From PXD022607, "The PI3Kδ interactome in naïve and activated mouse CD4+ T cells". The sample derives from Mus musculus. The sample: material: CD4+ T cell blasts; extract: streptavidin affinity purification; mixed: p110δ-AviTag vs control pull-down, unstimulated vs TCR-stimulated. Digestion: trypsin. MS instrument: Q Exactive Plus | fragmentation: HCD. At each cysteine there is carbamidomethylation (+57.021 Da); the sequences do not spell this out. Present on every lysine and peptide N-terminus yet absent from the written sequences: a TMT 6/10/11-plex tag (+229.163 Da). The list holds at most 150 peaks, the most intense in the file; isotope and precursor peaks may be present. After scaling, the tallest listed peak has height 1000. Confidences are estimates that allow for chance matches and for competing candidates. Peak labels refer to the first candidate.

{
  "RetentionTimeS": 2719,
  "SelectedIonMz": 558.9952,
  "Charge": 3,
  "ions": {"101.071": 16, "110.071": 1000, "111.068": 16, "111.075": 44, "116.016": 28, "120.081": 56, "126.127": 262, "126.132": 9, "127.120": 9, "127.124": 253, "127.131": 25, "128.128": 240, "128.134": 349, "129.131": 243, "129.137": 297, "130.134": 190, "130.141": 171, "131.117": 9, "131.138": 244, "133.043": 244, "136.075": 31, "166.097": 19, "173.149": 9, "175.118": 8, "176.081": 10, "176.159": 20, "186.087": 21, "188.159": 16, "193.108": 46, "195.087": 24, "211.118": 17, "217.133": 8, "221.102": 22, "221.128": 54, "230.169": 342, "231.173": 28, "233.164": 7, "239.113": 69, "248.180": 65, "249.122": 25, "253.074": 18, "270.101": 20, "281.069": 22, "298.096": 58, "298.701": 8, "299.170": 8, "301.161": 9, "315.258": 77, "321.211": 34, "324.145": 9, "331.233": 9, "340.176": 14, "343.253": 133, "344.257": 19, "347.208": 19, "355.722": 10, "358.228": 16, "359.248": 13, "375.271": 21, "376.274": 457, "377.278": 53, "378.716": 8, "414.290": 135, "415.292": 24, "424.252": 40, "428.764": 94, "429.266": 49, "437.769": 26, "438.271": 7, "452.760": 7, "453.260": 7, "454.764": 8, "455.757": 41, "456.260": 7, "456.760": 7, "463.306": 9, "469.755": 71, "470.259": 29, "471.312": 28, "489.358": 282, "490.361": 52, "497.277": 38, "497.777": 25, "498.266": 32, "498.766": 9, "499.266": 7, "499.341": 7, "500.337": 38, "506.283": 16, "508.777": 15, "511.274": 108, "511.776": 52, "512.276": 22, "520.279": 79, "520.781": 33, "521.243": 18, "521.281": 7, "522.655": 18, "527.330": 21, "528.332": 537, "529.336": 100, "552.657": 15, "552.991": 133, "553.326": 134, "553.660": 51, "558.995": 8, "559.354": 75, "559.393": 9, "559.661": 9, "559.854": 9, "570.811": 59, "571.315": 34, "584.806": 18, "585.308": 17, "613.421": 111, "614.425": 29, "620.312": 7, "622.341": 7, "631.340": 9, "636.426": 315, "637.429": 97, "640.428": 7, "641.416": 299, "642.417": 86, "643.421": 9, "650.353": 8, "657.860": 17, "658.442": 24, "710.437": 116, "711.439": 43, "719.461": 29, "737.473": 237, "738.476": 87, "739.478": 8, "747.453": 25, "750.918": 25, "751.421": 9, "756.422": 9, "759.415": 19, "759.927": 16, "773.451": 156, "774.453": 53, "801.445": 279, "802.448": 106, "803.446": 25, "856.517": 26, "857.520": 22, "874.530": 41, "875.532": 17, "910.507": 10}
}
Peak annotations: 376.274: y1; 489.358: y2; 636.426: y3; 737.473: y4; 874.530: y5; 437.769: y5++; 343.253: b1; 414.290: b2; 528.332: b3; 641.416: b4; 801.445: b5; 469.755: b6++; 520.279: b7++; 650.353: b9++; 359.248: y1-NH3; 719.461: y4-H2O; 856.517: y5-H2O; 428.764: y5-H2O++; 508.777: y6-H2O++; 622.341: y8-H2O++; 657.860: y9-H2O++; 511.274: b7-H2O++; 584.806: b8-H2O++; 315.258: a1; 500.337: a3; 613.421: a4; 773.451: a5; 552.991: precursor-H2O+++; 558.995: precursor+++; 186.087: internal AN; 211.118: internal HT-CO; 221.102: internal HT-H2O; 221.128: internal TF-CO; 239.113: internal HT; 249.122: internal TF; 270.101: internal CH-CO; 298.096: internal CH; 299.170: internal ANL; 499.266: internal HTFI; 110.071: H immonium; 120.081: F immonium; 133.043: C(cam) immonium; 230.169: whole tag; 126.127: reporter ion; 126.132: reporter ion; 127.120: reporter ion; 127.124: reporter ion; 127.131: reporter ion; 128.128: reporter ion; 128.134: reporter ion; 129.131: reporter ion; 129.137: reporter ion; 130.134: reporter ion; 130.141: reporter ion; 131.138: reporter ion; 111.075: H immonium iso1; 231.173: whole tag iso1; 344.257: b1 iso1; 377.278: y1 iso1; 415.292: b2 iso1; 429.266: y5-H2O++ iso1; 438.271: y5++ iso1; 470.259: b6++ iso1; 490.361: y2 iso1; 511.776: b7-H2O++ iso1; 512.276: b7-H2O++ iso2; 520.781: b7++ iso1; 521.281: b7++ iso2; 529.336: b3 iso1; 553.326: precursor-H2O+++ iso1; 553.660: precursor-H2O+++ iso2; 585.308: b8-H2O++ iso1; 614.425: a4 iso1; 637.429: y3 iso1; 642.417: b4 iso1; 643.421: b4 iso2; 738.476: y4 iso1; 739.478: y4 iso2; 774.453: a5 iso1; 802.448: b5 iso1; 803.446: b5 iso2; 857.520: y5-H2O iso1; 875.532: y5 iso1
Candidate: IANLCHTFIK [firm]
Modified residues: only the fixed ones | Formula: C71[13C]8H129N17[15N]2O18S | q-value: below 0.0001 | From protein: Translation initiation factor eIF2B subunit alpha (Eif2b1, Q99LC8) | Order not shown by the fragments: none